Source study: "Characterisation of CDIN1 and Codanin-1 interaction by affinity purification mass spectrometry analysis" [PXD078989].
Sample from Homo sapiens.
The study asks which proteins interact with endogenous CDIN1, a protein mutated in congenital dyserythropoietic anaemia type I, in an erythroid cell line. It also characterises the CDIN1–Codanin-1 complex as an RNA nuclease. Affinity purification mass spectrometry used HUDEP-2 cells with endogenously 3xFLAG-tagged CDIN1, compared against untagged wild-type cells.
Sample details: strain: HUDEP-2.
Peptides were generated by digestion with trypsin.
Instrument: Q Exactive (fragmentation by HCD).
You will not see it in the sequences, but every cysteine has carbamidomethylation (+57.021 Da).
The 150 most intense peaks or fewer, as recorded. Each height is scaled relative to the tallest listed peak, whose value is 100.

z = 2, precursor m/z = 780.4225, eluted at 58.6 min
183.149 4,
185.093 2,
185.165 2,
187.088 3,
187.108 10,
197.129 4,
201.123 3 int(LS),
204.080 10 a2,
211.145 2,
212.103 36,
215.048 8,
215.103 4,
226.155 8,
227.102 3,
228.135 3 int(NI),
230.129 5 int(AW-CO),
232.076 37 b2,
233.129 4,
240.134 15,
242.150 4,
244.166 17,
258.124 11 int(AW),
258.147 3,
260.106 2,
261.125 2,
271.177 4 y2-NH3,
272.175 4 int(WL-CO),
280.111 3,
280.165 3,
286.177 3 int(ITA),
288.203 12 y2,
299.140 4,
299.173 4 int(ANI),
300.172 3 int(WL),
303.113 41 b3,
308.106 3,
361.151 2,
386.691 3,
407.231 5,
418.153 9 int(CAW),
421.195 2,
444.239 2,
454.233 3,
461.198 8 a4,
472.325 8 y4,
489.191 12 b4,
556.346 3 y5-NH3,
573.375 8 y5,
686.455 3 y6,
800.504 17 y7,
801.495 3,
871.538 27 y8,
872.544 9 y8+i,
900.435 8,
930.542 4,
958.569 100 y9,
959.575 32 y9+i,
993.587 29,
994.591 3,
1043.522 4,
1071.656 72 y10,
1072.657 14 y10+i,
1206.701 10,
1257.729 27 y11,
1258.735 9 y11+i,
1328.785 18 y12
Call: ACAWLSANITALIR
Conf.: 0.99
Not ruled out: -
PTMs: only the fixed ones
Molecular formula: C69H114N20O19S
Calculated monoisotopic mass: 1558.8290 Da
Share of listed intensity explained: 70%
Cleavages seen: 10 of 13
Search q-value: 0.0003
Protein's organism: Homo sapiens
Residues whose order the peaks leave open: A1-C2, A11-L12, I13-R14